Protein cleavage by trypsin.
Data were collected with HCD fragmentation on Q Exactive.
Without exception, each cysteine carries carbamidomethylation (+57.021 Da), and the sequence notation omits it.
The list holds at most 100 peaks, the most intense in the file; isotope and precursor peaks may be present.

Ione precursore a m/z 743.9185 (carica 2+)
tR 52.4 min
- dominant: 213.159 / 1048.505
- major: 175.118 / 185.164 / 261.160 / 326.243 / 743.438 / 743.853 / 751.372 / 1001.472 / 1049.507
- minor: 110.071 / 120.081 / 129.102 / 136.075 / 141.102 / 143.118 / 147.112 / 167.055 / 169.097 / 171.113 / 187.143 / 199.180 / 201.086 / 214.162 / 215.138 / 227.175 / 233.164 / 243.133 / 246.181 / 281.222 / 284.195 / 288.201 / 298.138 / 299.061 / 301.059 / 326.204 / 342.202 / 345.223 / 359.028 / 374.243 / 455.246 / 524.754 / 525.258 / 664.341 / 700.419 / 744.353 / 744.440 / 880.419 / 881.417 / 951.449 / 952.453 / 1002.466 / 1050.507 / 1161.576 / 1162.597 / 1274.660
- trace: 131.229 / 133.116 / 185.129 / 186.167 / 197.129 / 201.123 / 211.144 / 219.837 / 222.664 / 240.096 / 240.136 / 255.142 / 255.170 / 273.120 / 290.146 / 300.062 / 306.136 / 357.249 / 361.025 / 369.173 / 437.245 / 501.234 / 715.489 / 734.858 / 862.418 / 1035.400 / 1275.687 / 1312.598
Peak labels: 120.081 = imm(F) | 141.102 = internal PA-CO | 143.118 = internal AV-CO | 169.097 = internal PA | 171.113 = internal AV | 175.118 = y1 | 185.164 = a2 | 186.167 = a2 M+1 | 199.180 = internal IL-CO | 201.086 = internal AE | 211.144 = internal LP | 213.159 = b2 | 214.162 = b2 M+1 | 227.175 = internal IL | 298.138 = internal PAE | 326.243 = b3 | 345.223 = y3 | 524.754 = y10 2+ | 525.258 = y10 2+ M+1 | 664.341 = y6 | 751.372 = y7 | 880.419 = y8 | 881.417 = y8 M+1 | 951.449 = y9 | 952.453 = y9 M+1 | 1048.505 = y10 | 1049.507 = y10 M+1 | 1050.507 = y10 M+2 | 1161.576 = y11 | 1274.660 = y12
Putative peptide: LVILPAESGFDAVR [very strong, 99%]
PTMs: none | Mass error: +2.2 ppm | Backbone bonds with an ion: 9 of 13 | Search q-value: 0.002 | Observed mass: 1485.822 Da | Order not fixed by the main ion series: L1-V2, G9-D11, A12-V13